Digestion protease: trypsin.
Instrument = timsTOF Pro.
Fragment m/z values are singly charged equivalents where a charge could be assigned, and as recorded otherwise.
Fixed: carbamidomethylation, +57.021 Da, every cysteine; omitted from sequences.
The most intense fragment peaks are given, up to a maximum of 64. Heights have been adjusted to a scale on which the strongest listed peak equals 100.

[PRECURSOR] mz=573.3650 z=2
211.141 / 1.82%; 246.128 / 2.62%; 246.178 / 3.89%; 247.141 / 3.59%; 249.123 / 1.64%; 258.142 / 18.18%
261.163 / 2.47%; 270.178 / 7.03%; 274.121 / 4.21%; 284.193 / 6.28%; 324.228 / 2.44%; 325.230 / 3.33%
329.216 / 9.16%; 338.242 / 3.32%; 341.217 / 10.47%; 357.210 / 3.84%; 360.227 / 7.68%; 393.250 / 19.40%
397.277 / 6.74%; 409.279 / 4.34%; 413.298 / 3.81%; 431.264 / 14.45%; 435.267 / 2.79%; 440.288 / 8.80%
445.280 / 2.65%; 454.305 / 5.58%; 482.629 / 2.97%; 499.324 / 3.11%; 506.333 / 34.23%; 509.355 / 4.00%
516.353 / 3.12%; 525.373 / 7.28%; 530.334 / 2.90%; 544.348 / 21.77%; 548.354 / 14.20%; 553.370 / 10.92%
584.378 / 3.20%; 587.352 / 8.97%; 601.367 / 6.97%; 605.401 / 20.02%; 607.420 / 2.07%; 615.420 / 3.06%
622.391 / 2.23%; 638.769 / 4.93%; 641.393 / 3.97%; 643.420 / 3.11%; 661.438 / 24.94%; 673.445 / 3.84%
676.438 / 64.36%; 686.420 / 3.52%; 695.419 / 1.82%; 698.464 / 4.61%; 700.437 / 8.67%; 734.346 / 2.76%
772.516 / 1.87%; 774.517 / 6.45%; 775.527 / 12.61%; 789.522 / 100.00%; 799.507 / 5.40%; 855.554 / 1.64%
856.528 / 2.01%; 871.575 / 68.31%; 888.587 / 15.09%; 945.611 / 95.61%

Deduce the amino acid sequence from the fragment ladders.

Precursor m/z 573.3650, charge 2+, neutral mass 1144.715 Da.

y series read C-terminus first; origin at water plus a proton (19.018):
y2 246.178: +227.160 = perhaps K + V (order unknown)
y3 393.250: +147.072 = F
y4 506.333: +113.083 = L/I
y5 605.401: +99.068 = V
y6 676.438: +71.037 = A
y7 789.522: +113.084 = L/I
y8 888.587: +99.065 = V
y9 945.611: +57.024 = G
MH+ exceeds the last y ion by 200.11, corresponding to perhaps L/I + S, or T + V (order unknown)

b series from the N-terminal end, starting value H+ (1.007):
b(n) 258.142: +257.135 = perhaps A + W, or E + K, or R + T (order unknown)
b(n) 357.210: +99.068 = V

These singly charged ions give only part of the sequence: [gap 200.11]GVLAVLF[gap 227.160]. L is written for L/I.

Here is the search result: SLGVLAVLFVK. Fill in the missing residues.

Gap 200.11 -> SL (200.116)
Gap 227.160 -> VK (227.163)
Its calculated mass is 1144.722 Da, and the precursor gives 1144.715.

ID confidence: 99%
What each peak is: y2 246.178; b3 258.142; a4 329.216; int GVLA 341.217; b4 357.210; int VLF 360.227; y3 393.250; int LAVL 397.277; int AVLF 431.264; y4 506.333; y5 605.401; b7-H2O 622.391; y6 676.438; y7 789.522; y8 888.587; y9 945.611